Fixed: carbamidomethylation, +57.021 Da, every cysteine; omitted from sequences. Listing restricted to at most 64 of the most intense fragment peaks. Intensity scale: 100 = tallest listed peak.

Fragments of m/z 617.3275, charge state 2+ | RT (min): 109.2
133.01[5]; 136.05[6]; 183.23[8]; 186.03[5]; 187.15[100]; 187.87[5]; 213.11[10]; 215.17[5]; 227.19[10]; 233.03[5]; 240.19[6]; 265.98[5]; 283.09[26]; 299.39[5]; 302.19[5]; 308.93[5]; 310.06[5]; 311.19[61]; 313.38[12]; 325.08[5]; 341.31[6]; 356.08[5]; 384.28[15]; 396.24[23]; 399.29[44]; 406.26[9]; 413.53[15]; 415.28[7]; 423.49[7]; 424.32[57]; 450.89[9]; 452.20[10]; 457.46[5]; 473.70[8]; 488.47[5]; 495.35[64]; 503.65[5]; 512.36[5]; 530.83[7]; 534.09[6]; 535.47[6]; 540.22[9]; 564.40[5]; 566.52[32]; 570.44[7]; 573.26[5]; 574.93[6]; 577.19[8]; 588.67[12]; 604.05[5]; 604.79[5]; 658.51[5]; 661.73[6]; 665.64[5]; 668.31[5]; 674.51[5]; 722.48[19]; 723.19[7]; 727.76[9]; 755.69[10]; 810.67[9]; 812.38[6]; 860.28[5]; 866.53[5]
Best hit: (-17.03)-QGAALAAVGLPDPA
Chance of being right: 0.99
Chemical formula: C55H88N14O18
Precursor mass error: +0.3 ppm
Stretches of unproven order: Q1-A3, V8-G9, P13-A14
Fragment annotation: y2 (187.15), y3 (302.19), y4 (399.29), y5 (512.36), y9 (810.67), b3 (240.19), b4 (311.19), b5 (424.32), b6 (495.35), b7 (566.52), b9 (722.48), b5-H2O (406.26), a5 (396.24)

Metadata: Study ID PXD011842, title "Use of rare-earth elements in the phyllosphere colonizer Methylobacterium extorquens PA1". The sample material stems from Methylorubrum extorquens PA1. Conditions of this sample: strain: PA1; material: bacterial cells. Protease for the digest: trypsin. Tandem mass spectra were obtained on Orbitrap Fusion by means of HCD fragmentation. Fragment tolerance: 0.5 m/z.